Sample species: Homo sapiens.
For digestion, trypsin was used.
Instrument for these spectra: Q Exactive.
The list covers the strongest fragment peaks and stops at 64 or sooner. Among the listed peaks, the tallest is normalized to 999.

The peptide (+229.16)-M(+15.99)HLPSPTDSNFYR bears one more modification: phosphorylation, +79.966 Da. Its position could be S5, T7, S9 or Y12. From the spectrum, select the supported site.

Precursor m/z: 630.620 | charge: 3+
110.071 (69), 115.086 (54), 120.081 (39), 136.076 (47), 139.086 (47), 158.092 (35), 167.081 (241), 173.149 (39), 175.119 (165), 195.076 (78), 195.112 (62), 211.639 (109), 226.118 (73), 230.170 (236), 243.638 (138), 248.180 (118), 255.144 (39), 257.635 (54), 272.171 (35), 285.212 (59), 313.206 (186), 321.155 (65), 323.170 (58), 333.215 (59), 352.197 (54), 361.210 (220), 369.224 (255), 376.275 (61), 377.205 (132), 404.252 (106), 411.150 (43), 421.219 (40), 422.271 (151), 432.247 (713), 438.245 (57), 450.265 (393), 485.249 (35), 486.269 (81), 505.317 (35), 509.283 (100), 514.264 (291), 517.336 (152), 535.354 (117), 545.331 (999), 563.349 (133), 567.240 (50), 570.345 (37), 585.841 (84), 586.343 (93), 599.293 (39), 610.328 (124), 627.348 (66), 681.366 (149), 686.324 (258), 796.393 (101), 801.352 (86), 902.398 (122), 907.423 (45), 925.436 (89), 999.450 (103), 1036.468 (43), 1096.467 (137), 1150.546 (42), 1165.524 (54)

(+229.16)-M(+15.99)HLPS(+79.97)PTDSNFYR, with S5 as the site. ion(s): y7+ at 902.398 and y8+ at 999.450 | fits: S5 | does not fit: T7. Putting the modification on S5 matches y5+ at 686.324, y7+ at 902.398 and y8+ at 999.450; putting it on S9 does not. y5+ at 686.324, y7+ at 902.398 and y8+ at 999.450 can be matched with the modification on S5, but not with it on Y12.

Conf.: secure
Fragment matches: immonium H at 110.071 | immonium F at 120.081 | immonium Y at 136.076 | y1-NH3+ at 158.092 | y1+ at 175.119 | whole tag at 230.170 | b2++ at 257.635 | y2-NH3+ at 321.155 | b1+ at 377.205 | b2-CH4SO+ at 450.265 | y3+ at 485.249 | a2+ at 486.269 | b2+ at 514.264 | b3-CH4SO+ at 563.349 | y4+ at 599.293 | b3+ at 627.348 | y5+ at 686.324 | y6+ at 801.352 | y7+ at 902.398 | y8+ at 999.450 | y10-H3PO4+ at 1165.524